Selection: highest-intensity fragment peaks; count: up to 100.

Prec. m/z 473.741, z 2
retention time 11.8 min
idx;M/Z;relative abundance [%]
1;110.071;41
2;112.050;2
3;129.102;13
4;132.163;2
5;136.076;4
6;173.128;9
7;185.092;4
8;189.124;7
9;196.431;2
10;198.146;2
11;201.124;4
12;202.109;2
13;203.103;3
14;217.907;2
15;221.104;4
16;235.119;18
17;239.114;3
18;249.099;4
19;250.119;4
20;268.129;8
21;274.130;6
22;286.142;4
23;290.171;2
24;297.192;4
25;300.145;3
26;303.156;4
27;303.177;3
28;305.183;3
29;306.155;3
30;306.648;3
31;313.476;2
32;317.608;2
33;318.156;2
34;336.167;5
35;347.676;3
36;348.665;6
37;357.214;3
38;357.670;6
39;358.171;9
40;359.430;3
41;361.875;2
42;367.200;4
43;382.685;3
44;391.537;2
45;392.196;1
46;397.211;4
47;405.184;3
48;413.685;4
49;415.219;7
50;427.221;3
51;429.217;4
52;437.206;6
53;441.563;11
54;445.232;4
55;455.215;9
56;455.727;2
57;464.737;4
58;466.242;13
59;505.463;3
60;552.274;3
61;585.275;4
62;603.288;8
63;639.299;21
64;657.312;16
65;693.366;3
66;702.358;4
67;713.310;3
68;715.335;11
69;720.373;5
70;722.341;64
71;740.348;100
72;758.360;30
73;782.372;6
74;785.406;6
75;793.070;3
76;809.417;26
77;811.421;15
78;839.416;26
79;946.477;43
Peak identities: 110.071 = imm H | 173.128 = internal TV-CO | 185.092 = internal PS | 189.124 = y2 | 201.124 = internal TV | 221.104 = internal TH-H2O | 235.119 = b2 | 239.114 = internal TH | 268.129 = internal PST-H2O | 286.142 = internal PST | 290.171 = y3 | 318.156 = b3-H2O | 336.167 = b3 | 429.217 = b8^2+ | 455.215 = b4-H2O | 464.737 = parent-H2O^2+ | 552.274 = b5-H2O | 639.299 = b6-H2O | 657.312 = b6 | 740.348 = b7-H2O | 758.360 = b7 | 809.417 = y8 | 839.416 = b8-H2O | 946.477 = parent
Peptide: HPTHPSTVA (prob. 99%)
Modifications: none
Molecular formula: C41H63N13O13
Share of listed intensity explained: 57%
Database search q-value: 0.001
Neutral mass: 945.467 Da
Order not shown by the fragments: H4-S6

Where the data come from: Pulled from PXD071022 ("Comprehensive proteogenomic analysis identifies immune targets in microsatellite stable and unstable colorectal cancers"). Taxonomy: Homo sapiens. Sample conditions: material: primary tumor tissue (colon); clinical group: colorectal adenocarcinoma; extract: HLA class I peptides (W6/32 immunoprecipitation). Was there a digestion step? No, the peptides were measured without protease treatment. The instrument in this experiment was Orbitrap Ascend.